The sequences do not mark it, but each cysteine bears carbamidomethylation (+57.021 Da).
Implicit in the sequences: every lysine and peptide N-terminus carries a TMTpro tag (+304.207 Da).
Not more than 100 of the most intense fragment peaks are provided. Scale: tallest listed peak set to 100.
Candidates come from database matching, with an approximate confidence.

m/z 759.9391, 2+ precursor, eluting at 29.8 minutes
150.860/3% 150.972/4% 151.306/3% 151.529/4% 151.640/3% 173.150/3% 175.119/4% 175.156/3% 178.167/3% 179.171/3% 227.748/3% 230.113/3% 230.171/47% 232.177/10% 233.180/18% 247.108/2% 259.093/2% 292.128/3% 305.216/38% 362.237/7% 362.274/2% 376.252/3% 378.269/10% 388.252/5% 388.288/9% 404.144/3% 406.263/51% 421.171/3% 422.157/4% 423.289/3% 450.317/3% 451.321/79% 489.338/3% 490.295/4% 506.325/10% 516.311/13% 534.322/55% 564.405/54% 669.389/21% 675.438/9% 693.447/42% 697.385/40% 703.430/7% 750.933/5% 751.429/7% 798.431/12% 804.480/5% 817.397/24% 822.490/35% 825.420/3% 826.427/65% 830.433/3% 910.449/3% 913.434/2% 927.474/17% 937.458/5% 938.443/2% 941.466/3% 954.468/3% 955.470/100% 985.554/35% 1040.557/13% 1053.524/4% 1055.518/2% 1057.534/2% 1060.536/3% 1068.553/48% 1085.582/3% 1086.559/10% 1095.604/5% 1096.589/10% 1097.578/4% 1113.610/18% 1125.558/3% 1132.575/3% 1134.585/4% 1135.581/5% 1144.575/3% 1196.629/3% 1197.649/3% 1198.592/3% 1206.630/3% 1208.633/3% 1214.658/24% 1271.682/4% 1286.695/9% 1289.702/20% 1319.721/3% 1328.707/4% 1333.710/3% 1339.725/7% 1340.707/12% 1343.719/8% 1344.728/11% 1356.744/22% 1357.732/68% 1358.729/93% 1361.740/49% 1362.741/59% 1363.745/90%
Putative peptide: TQYEELK (confidence 99%)
PTMs: only the fixed ones
Formula: C56[13C]14H113N11[15N]4O21
Theoretical neutral mass: 1517.8587 Da
Matched intensity: 52%
Cleavages seen: 6 of 6
Protein: Nucleoprotein TPR (TPR, P12270)
Position in protein: 1443-1449
Peaks accounted for:
955.47,b(5)
451.32,y(1)
826.43,b(4)
534.32,b(2)
564.41,y(2)
406.26,b(1)
1068.55,b(6)
693.45,y(3)
697.39,b(3)
305.22,intact tag
822.49,y(4)
985.55,y(5)
669.39,a(3)
1113.61,y(6)
927.47,a(5)
1040.56,a(6)
516.31,b(2)-H2O
798.43,a(4)
378.27,a(1)
506.33,a(2)
1096.59,y(6)-NH3
675.44,y(3)-H2O
751.43,precursor-NH3²⁺
937.46,b(5)-H2O
750.93,precursor-H2O²⁺
804.48,y(4)-H2O
1095.60,y(6)-H2O
422.16,internal YEE
292.13,internal QY
404.14,internal YEE-H2O
421.17,internal QYE
938.44,b(5)-NH3
259.09,internal EE

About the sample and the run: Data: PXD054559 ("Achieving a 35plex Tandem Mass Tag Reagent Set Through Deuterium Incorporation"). Organism(s): Homo sapiens. Cell lysis in 8 M urea/EPPS, reduction (TCEP), alkylation (iodoacetamide), chloroform-methanol precipitation, Lys-C/trypsin digestion, TMTpro/TMTproD labelling with bridge channel, pooling, Sep-Pak desalting; Orbitrap Exploris 480 / Eclipse LC-MS/MS. Enzyme used for proteolysis: trypsin. Method used for fragmentation: HCD.